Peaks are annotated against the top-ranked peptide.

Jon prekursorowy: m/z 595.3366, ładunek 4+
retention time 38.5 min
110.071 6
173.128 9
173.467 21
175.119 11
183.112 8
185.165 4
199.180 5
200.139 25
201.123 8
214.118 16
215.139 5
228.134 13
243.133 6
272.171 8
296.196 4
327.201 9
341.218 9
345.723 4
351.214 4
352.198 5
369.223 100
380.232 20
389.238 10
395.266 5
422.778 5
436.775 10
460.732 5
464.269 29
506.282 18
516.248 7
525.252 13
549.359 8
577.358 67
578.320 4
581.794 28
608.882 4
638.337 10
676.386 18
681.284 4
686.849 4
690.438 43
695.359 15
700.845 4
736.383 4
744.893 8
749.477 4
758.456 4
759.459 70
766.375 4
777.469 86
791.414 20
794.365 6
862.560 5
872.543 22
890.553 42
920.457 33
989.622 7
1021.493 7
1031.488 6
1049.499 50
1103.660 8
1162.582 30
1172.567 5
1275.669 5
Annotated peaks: y1 +R 175.119, y2 +P 272.171, y3 +P 369.223, y4 +H 506.282, y6 +VA 676.386, y7 +D 791.414, y8 +E 920.457, y8++ 460.732, y9 +E 1049.499, y9++ 525.252, y10 +L 1162.582, y10++ 581.794, y11 +L 1275.669, y11++ 638.337, y12++ +N 695.359, y13++ +V 744.893, b2 +(+229.16)-SF 464.269, b3 +L 577.358, b4 +L 690.438, b5 +S 777.469, b6 +L 890.553, b7 +V 989.622, b8 +N 1103.660, y3-H2O 351.214, y3-NH3 352.198, y9-H2O 1031.488, y9-H2O++ 516.248, y12-NH3++ 686.849, y13-NH3++ 736.383, b5-H2O 759.459, b6-H2O 872.543, a3 549.359, a5 749.477, a6 862.560, internal LS-CO 173.128, internal LS-H2O 183.112, internal NL-CO 200.139, internal LS 201.123, internal VN 214.118, internal LE-CO 215.139, internal NL 228.134, internal LE 243.133, internal LVN 327.201, internal NLL 341.218, immonium H 110.071
Rank 1: (+229.16)-SFLLSLVNLLEEDVAHPPR - 99%
PTMs: a TMT 6/10/11-plex tag on the N-terminus
Formula: C106[13C]4H177N26[15N]O31
Calculated mass: 2377.3208 Da
Matched intensity: 88%
Backbone bonds with an ion: 16 of 18
Measured neutral mass: 2377.317 Da

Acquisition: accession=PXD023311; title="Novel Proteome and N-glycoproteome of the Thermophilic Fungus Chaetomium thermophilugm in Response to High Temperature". The sample under study is from Thermochaetoides thermophila. Sample conditions: strain: CGMCC 3.17990; material: mycelium; medium: CCM medium; time: 3 days growth; temperature: 30, 50 and 55 °C mixed in one TMT set; fraction: 18. Proteolysis was carried out with trypsin. The mass spectrometer used was Q Exactive Plus, with HCD as the fragmentation method.